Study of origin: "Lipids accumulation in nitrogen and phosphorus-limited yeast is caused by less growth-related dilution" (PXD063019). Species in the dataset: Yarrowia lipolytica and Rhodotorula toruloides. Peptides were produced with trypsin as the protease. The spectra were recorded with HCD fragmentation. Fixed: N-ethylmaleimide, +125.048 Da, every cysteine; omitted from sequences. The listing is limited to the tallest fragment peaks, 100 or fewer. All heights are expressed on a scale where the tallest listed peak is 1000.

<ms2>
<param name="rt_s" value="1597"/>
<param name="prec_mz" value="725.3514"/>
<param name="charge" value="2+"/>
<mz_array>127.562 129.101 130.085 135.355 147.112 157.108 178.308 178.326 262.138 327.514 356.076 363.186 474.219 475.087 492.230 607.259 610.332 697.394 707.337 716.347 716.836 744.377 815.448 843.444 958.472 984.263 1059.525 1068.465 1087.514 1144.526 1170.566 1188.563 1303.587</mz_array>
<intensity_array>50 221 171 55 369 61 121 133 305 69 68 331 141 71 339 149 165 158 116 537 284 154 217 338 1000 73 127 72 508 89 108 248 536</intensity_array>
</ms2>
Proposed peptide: RPQAGSFVDETDK
Chance of being right: 0.99
Formula: C61H96N18O23 | Monoisotopic mass: 1448.6896 Da | Precursor mass error: -0.9 ppm | Bond coverage: 6 of 12 | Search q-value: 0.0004 | Neutral mass: 1448.688 Da | Residues the ladder does not order: R1-F7
Interpreted peaks: 147.112 y1 | 262.138 y2 | 363.186 y3 | 492.230 y4 | 607.259 y5 | 744.377 b7 | 843.444 b8 | 958.472 b9 | 1087.514 b10 | 1188.563 b11 | 1303.587 b12 | 129.101 y1-H2O | 130.085 y1-NH3 | 474.219 y4-H2O | 815.448 a8 | 1059.525 a10 | 716.347 precursor-H2O++ | 716.836 precursor-NH3++